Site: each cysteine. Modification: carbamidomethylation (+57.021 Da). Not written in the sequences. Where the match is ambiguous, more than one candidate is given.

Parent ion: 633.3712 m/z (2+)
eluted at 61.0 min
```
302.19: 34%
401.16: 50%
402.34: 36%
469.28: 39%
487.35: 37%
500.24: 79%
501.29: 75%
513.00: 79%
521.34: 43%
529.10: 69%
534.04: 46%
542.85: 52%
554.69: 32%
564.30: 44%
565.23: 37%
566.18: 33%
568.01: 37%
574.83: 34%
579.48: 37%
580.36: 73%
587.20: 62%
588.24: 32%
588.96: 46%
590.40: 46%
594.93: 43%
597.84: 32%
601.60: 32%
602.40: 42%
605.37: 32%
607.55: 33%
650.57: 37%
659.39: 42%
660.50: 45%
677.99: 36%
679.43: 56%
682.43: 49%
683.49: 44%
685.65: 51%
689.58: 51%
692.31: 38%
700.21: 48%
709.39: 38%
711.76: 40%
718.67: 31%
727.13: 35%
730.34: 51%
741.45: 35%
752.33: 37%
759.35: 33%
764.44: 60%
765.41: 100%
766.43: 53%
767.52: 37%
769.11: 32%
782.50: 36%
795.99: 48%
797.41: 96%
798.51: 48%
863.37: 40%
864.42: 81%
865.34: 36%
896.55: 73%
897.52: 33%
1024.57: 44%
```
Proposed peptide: IQKVFARQIY [highly likely]
Modified residues: none; Chemical formula: C60H96N16O14; Bonds covered: 5 of 9; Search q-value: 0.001; Protein match: Enolase 1-1 (eno101, P40370); Measured neutral mass: 1264.728 Da; Termini: one end was not made by the enzyme; Residues the ladder does not order: I1-Q2, R7-Y10
Fragment assignments:
469.28,b4
513.00,y8 2+
579.48,y4
650.57,y5
797.41,y6
798.51,y6 13C
896.55,y7
897.52,y7 13C
1024.57,y8

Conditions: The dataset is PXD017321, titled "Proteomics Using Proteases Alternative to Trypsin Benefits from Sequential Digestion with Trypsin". The sample is from Schizosaccharomyces pombe OY26. Recorded for this sample: strain: oy26; material: whole cell lysate; extract: in-gel digest with AspN. Enzyme: Asp-N. Instrument and fragmentation method: LTQ Orbitrap Elite, CID. Fragments were measured at unit resolution, so match them within 0.5 m/z.